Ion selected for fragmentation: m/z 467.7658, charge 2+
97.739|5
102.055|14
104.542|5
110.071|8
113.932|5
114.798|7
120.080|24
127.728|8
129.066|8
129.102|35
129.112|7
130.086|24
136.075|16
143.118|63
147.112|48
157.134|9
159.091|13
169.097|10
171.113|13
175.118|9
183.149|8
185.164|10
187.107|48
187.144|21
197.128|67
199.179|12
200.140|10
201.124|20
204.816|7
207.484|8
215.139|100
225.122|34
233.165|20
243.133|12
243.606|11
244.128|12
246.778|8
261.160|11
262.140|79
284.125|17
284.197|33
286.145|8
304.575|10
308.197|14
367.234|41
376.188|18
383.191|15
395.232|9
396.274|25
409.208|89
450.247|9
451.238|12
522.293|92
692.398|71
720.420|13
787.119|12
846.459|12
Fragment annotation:
  147.112 y1
  262.140 y2
  409.208 y3
  522.293 y4
  692.398 y6
  243.133 b2
  129.102 y1-H2O
  130.086 y1-NH3
  244.128 y2-H2O
  225.122 b2-H2O
  395.232 b4-H2O
  102.055 a1
  215.139 a2
  143.118 internal-LG-CO
  171.113 internal-LG
  233.165 internal-IF-CO
  261.160 internal-IF
  284.197 internal-LGI
  376.188 internal-IFD
  120.080 imm(F)
Putative IDs:
* ELGIIFDK, 99%
Modifications: none
Calculated mass: 933.5171 Da
Mass error: -0.1 ppm
Share of listed intensity explained: 60%
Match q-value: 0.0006
Source protein: Cell division control protein 45 (CDC45, Q08032)
Residues: 387-394
Neutral mass: 933.517 Da

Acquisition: The sample was obtained from Saccharomyces cerevisiae. The sample was digested using trypsin.